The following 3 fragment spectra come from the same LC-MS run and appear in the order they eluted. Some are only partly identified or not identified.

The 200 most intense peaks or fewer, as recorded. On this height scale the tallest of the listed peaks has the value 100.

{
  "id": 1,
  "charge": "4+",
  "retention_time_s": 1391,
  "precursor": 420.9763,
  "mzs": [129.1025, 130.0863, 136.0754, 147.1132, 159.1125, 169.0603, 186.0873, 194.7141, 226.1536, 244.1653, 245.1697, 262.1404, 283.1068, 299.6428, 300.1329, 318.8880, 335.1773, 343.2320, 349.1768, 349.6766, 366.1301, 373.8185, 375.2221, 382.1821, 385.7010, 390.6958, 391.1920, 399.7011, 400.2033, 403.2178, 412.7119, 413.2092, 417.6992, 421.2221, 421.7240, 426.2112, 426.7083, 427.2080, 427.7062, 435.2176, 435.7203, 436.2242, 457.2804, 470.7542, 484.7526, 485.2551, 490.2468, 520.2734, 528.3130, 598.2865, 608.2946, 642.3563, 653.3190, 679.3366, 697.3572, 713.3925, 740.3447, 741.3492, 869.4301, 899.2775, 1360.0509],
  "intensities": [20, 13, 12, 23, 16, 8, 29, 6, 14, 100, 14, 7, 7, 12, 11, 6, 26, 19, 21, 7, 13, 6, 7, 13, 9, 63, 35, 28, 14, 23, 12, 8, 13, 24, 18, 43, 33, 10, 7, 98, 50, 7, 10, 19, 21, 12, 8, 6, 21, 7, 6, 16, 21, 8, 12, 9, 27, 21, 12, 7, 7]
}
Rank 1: [Carbamidomethyl]-HGAKM[Oxidation]VTAVANANVPK, long shot; else HGAK[Carbamidomethyl]M[Oxidation]VTAVANANVPK, long shot; else H[Carbamidomethyl]GAKM[Oxidation]VTAVANANVPK, long shot
Observed mass: 1679.876 Da
Assigned peaks (top candidate): y2 (244.1653), b8++ (435.2176), b7-H2O++ (390.6958), b8++ iso1 (435.7203), b8-H2O++ (426.2112), b7-NH3++ (391.1920), int. AN (186.0873), b7++ (399.7011), y1 (147.1132), y5 (528.3130), b9++ (484.7526), b6++ (349.1768), y1-H2O (129.1025), y3 (343.2320), y6 (642.3563), y2 iso1 (245.1697), y2-H2O (226.1536), b7++ iso1 (400.2033), y1-NH3 (130.0863), b6 (697.3572), b8 (869.4301), b5++ (299.6428), b9++ iso1 (485.2551), int. NAN (300.1329), y4 (457.2804), y7 (713.3925), b6-H2O (679.3366), b5 (598.2865), b8++ iso2 (436.2242), b6++ iso1 (349.6766), b10++ (520.2734)

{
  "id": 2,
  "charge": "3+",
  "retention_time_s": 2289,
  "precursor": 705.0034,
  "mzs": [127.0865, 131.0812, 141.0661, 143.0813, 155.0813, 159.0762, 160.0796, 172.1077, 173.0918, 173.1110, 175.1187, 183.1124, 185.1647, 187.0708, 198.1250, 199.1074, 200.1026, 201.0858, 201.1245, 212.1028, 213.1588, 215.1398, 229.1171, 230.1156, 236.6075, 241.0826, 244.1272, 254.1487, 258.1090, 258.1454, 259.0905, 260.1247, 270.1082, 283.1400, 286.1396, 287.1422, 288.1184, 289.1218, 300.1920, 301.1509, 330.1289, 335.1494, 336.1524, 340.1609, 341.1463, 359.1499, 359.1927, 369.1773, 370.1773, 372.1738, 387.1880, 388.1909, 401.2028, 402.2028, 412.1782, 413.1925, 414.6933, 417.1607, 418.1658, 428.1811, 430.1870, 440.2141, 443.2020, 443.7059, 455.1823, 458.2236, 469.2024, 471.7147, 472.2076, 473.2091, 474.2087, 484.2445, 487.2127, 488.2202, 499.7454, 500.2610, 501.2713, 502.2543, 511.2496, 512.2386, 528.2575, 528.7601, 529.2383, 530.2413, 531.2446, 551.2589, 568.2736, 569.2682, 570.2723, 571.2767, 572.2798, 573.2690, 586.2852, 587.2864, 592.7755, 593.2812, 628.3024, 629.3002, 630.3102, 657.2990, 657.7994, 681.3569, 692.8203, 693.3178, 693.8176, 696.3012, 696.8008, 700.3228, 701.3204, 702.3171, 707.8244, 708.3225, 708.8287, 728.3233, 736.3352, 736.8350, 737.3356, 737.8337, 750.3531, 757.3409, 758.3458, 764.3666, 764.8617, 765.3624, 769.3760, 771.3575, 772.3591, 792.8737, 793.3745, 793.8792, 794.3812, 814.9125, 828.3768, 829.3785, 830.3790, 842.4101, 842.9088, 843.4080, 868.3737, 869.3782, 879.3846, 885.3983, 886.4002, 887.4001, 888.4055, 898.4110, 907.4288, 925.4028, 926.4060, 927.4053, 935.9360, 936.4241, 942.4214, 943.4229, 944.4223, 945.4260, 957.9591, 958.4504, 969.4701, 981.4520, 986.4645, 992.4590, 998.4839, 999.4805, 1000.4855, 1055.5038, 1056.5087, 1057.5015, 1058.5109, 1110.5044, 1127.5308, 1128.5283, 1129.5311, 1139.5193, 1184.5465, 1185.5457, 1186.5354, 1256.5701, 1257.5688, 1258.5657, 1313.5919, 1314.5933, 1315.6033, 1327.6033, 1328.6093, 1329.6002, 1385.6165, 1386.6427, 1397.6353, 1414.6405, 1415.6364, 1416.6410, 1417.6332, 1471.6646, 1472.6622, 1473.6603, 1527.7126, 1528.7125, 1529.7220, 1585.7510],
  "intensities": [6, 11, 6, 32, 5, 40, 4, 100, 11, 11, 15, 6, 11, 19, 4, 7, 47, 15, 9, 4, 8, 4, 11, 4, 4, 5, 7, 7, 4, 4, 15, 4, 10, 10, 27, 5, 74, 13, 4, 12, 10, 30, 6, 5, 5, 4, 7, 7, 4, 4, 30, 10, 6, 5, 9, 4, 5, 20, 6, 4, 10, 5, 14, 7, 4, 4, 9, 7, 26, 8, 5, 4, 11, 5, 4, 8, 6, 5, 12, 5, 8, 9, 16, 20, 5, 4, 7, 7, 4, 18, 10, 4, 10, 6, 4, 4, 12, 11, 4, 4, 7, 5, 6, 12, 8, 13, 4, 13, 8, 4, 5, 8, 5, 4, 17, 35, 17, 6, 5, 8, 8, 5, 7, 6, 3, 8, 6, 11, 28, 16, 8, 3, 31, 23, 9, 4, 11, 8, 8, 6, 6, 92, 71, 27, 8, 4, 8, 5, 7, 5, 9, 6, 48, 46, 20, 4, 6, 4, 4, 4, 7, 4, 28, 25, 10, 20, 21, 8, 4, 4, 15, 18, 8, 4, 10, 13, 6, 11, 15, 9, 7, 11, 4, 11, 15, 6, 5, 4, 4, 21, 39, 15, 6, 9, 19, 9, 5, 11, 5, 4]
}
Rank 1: [Carbamidomethyl]-AATGEVISAEELGGAEVHC[Carbamidomethyl]R, toss-up; else AATGEVISAEELGGAE[Carbamidomethyl]VHC[Carbamidomethyl]R, long shot
Observed mass: 2111.988 Da
Assigned peaks (top candidate): a2 (172.1077), y8 (885.3983), int. TGE (288.1184), y8 iso1 (886.4002), b2 (200.1026), y7 (828.3768), int. TGEV (387.1880), y2 (335.1494), y9 (998.4839), y8 iso2 (887.4001), y4++ (286.1396), y3 (472.2076), y9 iso1 (999.4805), y7 iso1 (829.3785), y13 (1414.6405), int. SAEE (417.1607), y4 (571.2767), y10 iso1 (1128.5283), y1 (175.1187), y11 iso1 (1257.5688), y12 iso1 (1328.6093), y10 (1127.5308), y8++ (443.2020), y5 (700.3228), int. TGE iso1 (289.1218), b3 (301.1509), a2 iso1 (173.1110), y11 (1256.5701), b5 (487.2127), y12 (1327.6033), int. AEE (330.1289), b6 (586.2852), int. TGEV iso1 (388.1909), b3-H2O (283.1400), y9 iso2 (1000.4855), int. TGE-H2O (270.1082), y4 iso1 (572.2798), y7 iso2 (830.3790), y11 iso2 (1258.5657), b5-H2O (469.2024), y6 (771.3575), y5 iso1 (701.3204), y8-NH3 (868.3737), y3 iso1 (473.2091), y10 iso2 (1129.5311), y13++ iso1 (708.3225), y8 iso3 (888.4055), b6-H2O (568.2736), y14++ iso1 (764.8617), y8++ iso1 (443.7059), y14++ iso2 (765.3624), y2 iso1 (336.1524), y8-NH3 iso1 (869.3782), b6 iso1 (587.2864), int. SAEE iso1 (418.1658), int. ISAE (401.2028), y6 iso1 (772.3591), b4-H2O (340.1609), y14++ (764.3666), y3 iso2 (474.2087), b7-H2O (681.3569), b5 iso1 (488.2202), y13++ (707.8244), y7++ (414.6933), y14 (1527.7126), y13++ iso2 (708.8287), int. GAE (258.1090), int. ATG (230.1156), y17-NH3++ (898.4110), int. ATG-H2O (212.1028), int. VIS (300.1920), y3-NH3 (455.1823), y3++ (236.6075), y9++ (499.7454), y10-NH3 (1110.5044), y9-NH3 (981.4520), int. EEL (372.1738)

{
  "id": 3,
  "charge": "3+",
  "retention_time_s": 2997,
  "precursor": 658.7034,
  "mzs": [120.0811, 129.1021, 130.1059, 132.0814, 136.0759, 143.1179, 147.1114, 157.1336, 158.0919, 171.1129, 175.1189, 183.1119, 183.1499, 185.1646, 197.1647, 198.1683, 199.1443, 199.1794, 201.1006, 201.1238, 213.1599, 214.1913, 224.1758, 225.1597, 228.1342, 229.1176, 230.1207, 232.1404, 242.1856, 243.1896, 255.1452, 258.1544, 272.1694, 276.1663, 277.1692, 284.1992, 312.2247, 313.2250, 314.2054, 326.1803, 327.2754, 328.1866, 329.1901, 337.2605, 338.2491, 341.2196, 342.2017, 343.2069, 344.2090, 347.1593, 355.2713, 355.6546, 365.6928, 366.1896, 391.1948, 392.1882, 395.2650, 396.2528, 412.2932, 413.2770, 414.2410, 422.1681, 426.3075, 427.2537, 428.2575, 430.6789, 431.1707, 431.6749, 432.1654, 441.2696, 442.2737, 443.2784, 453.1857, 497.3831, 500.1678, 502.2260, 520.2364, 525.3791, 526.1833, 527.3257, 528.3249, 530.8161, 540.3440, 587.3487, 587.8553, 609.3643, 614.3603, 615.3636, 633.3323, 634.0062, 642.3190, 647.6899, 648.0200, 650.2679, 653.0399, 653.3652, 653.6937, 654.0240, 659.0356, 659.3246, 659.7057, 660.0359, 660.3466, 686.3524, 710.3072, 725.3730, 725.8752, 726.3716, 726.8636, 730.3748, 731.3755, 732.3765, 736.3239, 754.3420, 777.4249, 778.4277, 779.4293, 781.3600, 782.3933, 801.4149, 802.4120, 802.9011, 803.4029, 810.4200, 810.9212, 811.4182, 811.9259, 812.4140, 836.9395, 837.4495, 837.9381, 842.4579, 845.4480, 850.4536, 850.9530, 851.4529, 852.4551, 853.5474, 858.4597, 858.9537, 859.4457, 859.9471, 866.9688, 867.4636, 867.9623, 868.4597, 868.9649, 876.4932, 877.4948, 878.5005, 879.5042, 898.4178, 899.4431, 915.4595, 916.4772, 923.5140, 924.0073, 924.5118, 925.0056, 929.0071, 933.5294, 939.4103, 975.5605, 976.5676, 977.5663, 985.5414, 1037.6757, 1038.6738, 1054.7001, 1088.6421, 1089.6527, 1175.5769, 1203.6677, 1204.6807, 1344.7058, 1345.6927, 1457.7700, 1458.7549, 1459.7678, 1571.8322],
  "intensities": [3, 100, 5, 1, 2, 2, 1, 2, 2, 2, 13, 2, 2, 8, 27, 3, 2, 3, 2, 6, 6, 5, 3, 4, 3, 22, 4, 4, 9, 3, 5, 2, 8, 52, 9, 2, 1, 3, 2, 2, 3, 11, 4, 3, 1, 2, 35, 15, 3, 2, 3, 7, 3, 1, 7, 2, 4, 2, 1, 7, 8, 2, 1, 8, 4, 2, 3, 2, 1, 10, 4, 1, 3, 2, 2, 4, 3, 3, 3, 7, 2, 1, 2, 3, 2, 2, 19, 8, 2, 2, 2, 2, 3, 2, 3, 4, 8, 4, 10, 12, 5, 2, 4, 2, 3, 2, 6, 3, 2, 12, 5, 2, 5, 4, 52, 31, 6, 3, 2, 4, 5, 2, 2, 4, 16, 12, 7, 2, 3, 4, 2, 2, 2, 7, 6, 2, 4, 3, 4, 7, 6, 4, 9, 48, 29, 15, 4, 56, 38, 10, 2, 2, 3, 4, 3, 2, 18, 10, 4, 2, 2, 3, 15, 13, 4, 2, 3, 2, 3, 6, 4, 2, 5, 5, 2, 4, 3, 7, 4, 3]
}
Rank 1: no peptide assigned
Observed mass: 1973.088 Da

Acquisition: Species in the dataset: Legionella pneumophila subsp. pneumophila and Legionella pneumophila subsp. pneumophila str. Philadelphia 1. Sample conditions: strain: Philadelphia 1 (ATCC 33152); extract: StrepXT affinity purification, SDS-PAGE gel band. For digestion, trypsin was used. Instrument = Orbitrap Exploris 240.